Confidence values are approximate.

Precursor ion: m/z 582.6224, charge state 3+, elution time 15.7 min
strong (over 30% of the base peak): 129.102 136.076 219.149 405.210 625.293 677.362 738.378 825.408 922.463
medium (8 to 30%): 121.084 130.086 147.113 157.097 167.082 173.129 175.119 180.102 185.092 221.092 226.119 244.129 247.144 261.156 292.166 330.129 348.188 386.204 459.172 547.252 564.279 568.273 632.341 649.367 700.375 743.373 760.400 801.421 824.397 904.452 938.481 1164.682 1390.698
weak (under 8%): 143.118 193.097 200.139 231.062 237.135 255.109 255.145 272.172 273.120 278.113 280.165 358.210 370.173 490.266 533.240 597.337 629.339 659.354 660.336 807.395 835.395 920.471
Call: YKGTNLM[Oxidation]PSIGYGSNK, 0.99
Mods: oxidation on M7
Elemental formula: C76H120N20O25S
Theoretical neutral mass: 1744.8454 Da
Mass error: -0.0 ppm
Explained intensity: 73%
Bonds covered: 12 of 15
Protein: 60S ribosomal protein L32 (PF3D7_0903900, Q8I3B0)
Order not shown by the fragments: Y1-K2, G3-N5
Labelled peaks: 922.463 is y9, 129.102 is y1-H2O, 625.293 is y6, 136.076 is immonium Y, 677.362 is b6, 405.210 is y4, 825.408 is y8, 738.378 is y7, 649.367 is a6, 760.400 is b7-CH4SO, 564.279 is b5, 261.156 is y2, 568.273 is y5, 185.092 is int. PS, 157.097 is int. PS-CO, 147.113 is y1, 824.397 is b7, 348.188 is y3, 904.452 is y9-H2O, 292.166 is b2, 167.082 is int. PS-H2O, 130.086 is y1-NH3, 386.204 is int. GTNL, 547.252 is b5-NH3, 1390.698 is y14-CH4SO, 244.129 is y2-NH3, 221.092 is int. GY, 193.097 is int. GY-CO, 273.120 is int. GTN, 660.336 is b6-NH3, 659.354 is b6-H2O, 807.395 is y8-H2O, 278.113 is int. GYG, 255.109 is int. GTN-H2O

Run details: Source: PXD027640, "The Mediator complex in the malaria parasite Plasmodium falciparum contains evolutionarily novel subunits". The sample analysed here came from Plasmodium falciparum 3D7. The sample: strain: 3D7; genotype: PfMed31 HA-tagged; treatment: bait: PfMed31-HA. Digested with trypsin. Instrument for these spectra: Q Exactive.